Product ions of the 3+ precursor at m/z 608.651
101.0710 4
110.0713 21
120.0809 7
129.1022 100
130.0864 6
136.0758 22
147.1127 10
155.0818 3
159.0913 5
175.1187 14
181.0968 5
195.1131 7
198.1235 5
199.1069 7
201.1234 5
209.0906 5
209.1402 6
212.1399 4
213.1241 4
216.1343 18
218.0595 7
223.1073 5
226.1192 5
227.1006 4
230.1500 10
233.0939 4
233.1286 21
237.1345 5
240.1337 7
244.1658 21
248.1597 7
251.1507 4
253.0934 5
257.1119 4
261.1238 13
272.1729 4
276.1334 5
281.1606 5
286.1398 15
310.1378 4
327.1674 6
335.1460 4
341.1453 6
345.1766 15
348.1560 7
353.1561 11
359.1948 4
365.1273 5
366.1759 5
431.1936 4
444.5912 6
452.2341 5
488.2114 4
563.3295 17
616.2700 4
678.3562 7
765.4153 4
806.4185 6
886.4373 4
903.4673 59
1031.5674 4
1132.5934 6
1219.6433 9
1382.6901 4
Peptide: SKEPYSTKPQDFQIR (prob. 0.99)
Elemental formula: C81H126N22O26
Theoretical neutral mass: 1822.9214 Da
Matched intensity: 37%
Bond coverage: 9 of 14
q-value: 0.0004
Source protein: Myoferlin (CSKR_201251, A0A8T1MNR8)
Position in protein: 192-206
Organism: Clonorchis sinensis
Precursor neutral mass: 1822.931 Da
Order taken from the database: S1-K2, P4-Y5, S6-T7, F12-I14
Fragment annotation: y7+ 903.4673; Y immonium 136.0758; b2+ 216.1343; y4+ 563.3295; b3+ 345.1766; y1+ 175.1187; y10+ 1219.6433; y5+ 678.3562; F immonium 120.0809; b2-NH3+ 199.1069; internal PYS 348.1560; b3-H2O+ 327.1674; y6+ 806.4185; internal PQD 341.1453; b2-H2O+ 198.1235; y7++ 452.2341; y8+ 1031.5674; y7-NH3+ 886.4373; internal PQDF 488.2114; internal PQDFQ 616.2700; Q immonium 101.0710

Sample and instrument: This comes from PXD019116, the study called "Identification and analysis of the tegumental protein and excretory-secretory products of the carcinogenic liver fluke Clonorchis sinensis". Organisms in this study: Rattus norvegicus and Clonorchis sinensis. The sample: time: adult stage. The protease here was trypsin. The instrument used was LTQ Orbitrap Elite.